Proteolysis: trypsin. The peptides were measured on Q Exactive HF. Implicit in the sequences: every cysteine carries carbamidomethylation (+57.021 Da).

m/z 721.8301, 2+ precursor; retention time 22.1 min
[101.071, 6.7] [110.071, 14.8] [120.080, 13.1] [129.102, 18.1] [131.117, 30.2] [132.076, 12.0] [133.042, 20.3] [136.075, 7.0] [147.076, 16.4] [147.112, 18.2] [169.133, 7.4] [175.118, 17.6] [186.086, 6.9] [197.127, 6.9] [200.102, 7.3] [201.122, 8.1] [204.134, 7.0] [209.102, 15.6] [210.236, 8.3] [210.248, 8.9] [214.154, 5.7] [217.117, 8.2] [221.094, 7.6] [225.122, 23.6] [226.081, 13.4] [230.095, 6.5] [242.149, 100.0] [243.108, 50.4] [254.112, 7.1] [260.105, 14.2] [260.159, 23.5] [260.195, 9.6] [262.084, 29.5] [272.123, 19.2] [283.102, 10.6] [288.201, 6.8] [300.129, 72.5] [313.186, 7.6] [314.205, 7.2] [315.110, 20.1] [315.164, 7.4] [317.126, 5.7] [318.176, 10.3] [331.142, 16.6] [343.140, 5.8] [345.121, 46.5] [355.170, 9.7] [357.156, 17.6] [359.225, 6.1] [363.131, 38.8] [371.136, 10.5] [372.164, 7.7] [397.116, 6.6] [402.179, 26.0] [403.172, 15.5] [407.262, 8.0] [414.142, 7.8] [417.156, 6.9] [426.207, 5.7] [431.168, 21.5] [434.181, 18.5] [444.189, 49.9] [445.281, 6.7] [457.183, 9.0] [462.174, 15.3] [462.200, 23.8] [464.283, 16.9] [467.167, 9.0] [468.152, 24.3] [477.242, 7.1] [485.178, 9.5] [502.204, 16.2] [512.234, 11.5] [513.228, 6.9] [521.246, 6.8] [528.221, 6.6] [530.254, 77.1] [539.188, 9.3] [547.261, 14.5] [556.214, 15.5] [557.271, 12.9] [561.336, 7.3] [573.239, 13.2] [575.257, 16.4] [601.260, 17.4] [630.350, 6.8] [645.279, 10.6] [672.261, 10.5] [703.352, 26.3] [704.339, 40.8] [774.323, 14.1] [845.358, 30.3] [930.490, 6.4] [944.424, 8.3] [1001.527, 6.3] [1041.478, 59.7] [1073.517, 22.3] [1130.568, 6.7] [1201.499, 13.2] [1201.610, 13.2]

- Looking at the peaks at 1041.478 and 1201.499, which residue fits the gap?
  Between the peaks lies a gap of 160.021, matching cysteine (C) with carbamidomethylation, for which the residue mass is 160.031.

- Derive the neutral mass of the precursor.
  Neutral mass: 1441.646 Da; formula: (m/z − 1.00728) × 2.

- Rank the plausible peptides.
  #1 LQCPVAEDPDNGK (99%)

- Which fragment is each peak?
  - immonium Q, 101.07
- y(1)-H2O, 129.10
- immonium C(cam), 133.04
- y(1), 147.11
- y(2), 204.13
- a(2), 214.15
- b(2)-NH3, 225.12
- b(2), 242.15
- y(3), 318.18
- int(CPV), 357.16
- b(3), 402.18
- y(10)-H2O++, 512.23
- y(5)-NH3, 513.23
- y(10)++, 521.25
- y(5), 530.25
- y(11)++, 601.26
- y(6), 645.28
- y(7), 774.32
- y(8), 845.36
- y(9), 944.42
- y(10), 1041.48
- y(11), 1201.50